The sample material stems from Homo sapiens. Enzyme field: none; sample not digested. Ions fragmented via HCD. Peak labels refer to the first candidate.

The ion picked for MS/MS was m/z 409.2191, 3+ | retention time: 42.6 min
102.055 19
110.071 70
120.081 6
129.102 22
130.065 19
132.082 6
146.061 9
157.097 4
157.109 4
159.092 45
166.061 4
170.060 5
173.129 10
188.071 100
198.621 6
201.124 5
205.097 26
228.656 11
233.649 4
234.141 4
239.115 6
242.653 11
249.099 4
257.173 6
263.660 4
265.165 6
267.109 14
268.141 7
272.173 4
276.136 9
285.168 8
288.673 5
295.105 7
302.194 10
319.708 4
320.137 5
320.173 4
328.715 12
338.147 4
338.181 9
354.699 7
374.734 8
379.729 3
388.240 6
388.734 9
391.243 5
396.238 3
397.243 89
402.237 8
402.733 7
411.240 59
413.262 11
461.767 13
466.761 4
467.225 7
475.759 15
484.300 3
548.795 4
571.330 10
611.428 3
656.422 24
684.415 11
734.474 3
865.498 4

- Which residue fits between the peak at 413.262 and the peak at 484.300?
  The match is alanine (A): gap 71.038, residue mass 71.037.

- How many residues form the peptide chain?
  10 amino acid residues.

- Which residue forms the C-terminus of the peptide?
  Tryptophan, W.

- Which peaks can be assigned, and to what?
  205.10 y1 +W | 276.14 y2 +A | 285.17 b2 +RQ | 413.26 b3 +K | 484.30 b4 +A | 242.65 b4^2 | 571.33 b5 +S | 684.42 b6 +I | 411.24 b7^2 +H | 475.76 b8^2 +E | 268.14 b2-17 | 396.24 b3-17 | 198.62 b3-17^2 | 233.65 b4-18^2 | 234.14 b4-17^2 | 402.24 b7-18^2 | 466.76 b8-18^2 | 257.17 a2 | 656.42 a6 | 320.14 int HEA-18 | 320.17 int SIH-18 | 338.15 int HEA | 338.18 int SIH | 467.23 int SIHE | 102.06 E immonium | 110.07 H immonium | 159.09 W immonium

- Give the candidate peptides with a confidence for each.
  RQKASIHEAW 85%; RQKASLHEAW 10%
The I/L forms fit the peaks equally well.

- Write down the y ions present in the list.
  y1 and y2.

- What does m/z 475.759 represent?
  The signal at m/z 475.759 is annotated b8^2: the first 8 residues (RQKASIHE), charge 2+.

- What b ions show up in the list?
  b2, b3, b4, b5, b6, b7 and b8.